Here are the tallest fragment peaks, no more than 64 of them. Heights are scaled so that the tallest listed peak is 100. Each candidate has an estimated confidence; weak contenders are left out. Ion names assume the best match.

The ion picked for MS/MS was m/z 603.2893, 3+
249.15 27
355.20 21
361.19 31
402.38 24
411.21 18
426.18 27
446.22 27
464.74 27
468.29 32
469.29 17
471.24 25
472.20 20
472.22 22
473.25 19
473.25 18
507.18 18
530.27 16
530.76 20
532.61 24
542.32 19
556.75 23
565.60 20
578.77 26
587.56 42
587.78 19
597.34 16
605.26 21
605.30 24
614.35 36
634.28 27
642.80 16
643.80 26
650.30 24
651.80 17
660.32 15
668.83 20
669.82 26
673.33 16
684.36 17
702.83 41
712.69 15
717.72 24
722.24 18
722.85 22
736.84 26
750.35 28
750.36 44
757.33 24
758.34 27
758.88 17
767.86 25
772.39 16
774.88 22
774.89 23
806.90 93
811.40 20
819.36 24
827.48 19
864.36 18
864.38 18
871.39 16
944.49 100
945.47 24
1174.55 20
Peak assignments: y4 (468.29), y5 (597.34), y6 (684.36), y8 (944.49), y9²⁺ (530.27), y11²⁺ (651.80), y14³⁺ (565.60), b7 (864.38), y10-NH3²⁺ (578.77), y11-H2O²⁺ (642.80), y13-H2O²⁺ (757.33), y9²⁺ M+1 (530.76)
Match: LYQTENDPYSEIHAK
Est. probability: 0.90
Mass error: +2.0 ppm; Bonds covered: 7 of 14; Protein: ATP-dependent RNA helicase SrmB (NEF87_000481, A0ABY6HL95); Precursor neutral mass: 1806.846 Da; Residues whose order the peaks leave open: Y2-T4, E5-N6, P8-Y9, I12-K15

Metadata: The sample was obtained from Candidatus Lokiarchaeum ossiferum. Sample conditions: material: formaldehyde-crosslinked cell lysate; treatment: IgG beads (control); extract: immunoprecipitation, on-bead digest. Proteolysis: trypsin. Acquisition instrument: timsTOF HT.